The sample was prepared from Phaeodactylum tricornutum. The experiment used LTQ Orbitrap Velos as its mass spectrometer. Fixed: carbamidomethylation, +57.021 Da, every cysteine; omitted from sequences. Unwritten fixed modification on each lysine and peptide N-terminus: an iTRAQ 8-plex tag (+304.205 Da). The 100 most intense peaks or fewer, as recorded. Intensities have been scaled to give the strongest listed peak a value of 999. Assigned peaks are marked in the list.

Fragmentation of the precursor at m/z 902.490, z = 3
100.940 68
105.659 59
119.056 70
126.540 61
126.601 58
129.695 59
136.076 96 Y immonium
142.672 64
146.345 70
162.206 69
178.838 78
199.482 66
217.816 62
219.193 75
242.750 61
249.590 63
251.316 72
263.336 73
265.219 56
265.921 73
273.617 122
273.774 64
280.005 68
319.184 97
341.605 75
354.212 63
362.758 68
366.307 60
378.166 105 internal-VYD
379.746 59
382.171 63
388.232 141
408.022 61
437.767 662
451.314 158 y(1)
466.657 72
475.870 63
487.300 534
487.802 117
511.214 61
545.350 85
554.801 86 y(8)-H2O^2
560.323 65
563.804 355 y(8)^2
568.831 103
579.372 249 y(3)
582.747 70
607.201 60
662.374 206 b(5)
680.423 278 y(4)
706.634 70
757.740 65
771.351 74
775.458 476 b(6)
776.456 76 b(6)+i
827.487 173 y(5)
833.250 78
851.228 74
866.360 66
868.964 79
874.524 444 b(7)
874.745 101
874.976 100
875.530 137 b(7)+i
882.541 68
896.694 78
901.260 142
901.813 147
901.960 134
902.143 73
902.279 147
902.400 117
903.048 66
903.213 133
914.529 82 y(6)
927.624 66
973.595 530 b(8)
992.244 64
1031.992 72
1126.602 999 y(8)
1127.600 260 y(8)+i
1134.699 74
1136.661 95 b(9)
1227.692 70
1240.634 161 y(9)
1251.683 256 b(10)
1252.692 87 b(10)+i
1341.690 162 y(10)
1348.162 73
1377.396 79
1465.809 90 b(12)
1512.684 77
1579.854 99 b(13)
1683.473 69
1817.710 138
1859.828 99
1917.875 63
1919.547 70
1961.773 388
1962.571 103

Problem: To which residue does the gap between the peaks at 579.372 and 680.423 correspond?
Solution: The two peaks differ by 101.051; this matches threonine (T), residue mass 101.048.

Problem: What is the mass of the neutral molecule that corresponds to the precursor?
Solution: The calculation (m/z − 1.00728) × 3 returns 2704.448 Da.

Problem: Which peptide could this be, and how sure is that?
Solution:
* GASAAIVVYDITNPDSFTGAK 99%

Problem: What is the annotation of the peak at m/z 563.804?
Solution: The ion observed at m/z 563.804 is y(8)^2. It represents the last 8 residues (PDSFTGAK), charge 2+.

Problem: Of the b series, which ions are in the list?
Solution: b5, b6, b7, b8, b9, b10, b12 and b13.